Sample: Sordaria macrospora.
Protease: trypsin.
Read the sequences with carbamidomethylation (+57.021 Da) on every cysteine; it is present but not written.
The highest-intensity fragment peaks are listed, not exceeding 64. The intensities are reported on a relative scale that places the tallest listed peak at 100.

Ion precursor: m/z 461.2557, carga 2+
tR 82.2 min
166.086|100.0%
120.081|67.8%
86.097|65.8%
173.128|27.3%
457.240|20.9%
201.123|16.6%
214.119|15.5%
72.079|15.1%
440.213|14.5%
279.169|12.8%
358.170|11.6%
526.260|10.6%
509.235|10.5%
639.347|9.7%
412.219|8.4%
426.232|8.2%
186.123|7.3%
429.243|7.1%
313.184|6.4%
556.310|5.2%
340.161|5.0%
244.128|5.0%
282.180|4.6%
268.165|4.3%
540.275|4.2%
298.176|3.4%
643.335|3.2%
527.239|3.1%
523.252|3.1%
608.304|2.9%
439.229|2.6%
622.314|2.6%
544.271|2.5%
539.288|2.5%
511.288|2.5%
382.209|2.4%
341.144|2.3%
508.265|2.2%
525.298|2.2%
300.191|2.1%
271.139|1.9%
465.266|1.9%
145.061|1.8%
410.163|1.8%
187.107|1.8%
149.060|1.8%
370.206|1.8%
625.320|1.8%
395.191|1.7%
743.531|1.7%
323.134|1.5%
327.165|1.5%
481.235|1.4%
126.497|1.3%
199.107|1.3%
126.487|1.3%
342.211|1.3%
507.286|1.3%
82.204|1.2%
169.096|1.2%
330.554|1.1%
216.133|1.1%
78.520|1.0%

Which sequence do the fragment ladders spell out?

A precursor at m/z 461.2557 with charge 2+ means a neutral mass of 920.497 Da.

y series (read from the C-terminus; start 19.018, water plus a proton):
y1 166.086: +147.068 = F
y2 279.169: +113.083 = L/I
y(n) 465.266: +186.097 = a gap (could be W, or S + V, in either order)
Remainder from the last y ion to MH+: 456.24 = a stretch of undetermined residues

Starting from a proton (1.007), the b series reads from the N-terminus:
b2 145.061: +144.054 = a gap (could be G + S, in either order)
b3 244.128: +99.067 = V
b4 358.170: +114.042 = N
b5 457.240: +99.070 = V
b6 556.310: +99.070 = V
b7 643.335: +87.025 = S
From the last b ion to the whole peptide (MH+ - H2O): 260.16 = a gap (could be F + L/I, in either order)

Partial sequence: (144.054 Da)VNVVSLF. Any L could be I.

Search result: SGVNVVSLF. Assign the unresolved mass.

SG weighs 144.053, for the gap of 144.054.
Calculated mass 920.497 Da; observed 920.497 Da.

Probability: 99%
Peak assignments: 72.079 = immonium V; 86.097 = immonium L/I; 120.081 = immonium F; 145.061 = b2; 166.086 = y1; 169.096 = int(VS-18); 173.128 = int(SL-28); 186.123 = int(VN-28); 187.107 = int(VS); 201.123 = int(SL); 214.119 = int(VN); 216.133 = a3; 244.128 = b3; 271.139 = int(GVN); 279.169 = y2; 282.180 = int(VSL-18); 300.191 = int(VSL); 313.184 = int(VNV); 340.161 = b4-18; 341.144 = b4-17; 358.170 = b4; 370.206 = int(GVNV); 429.243 = a5; 439.229 = b5-18; 440.213 = b5-17; 457.240 = b5; 465.266 = y4; 539.288 = b6-17; 556.310 = b6; 625.320 = b7-18; 643.335 = b7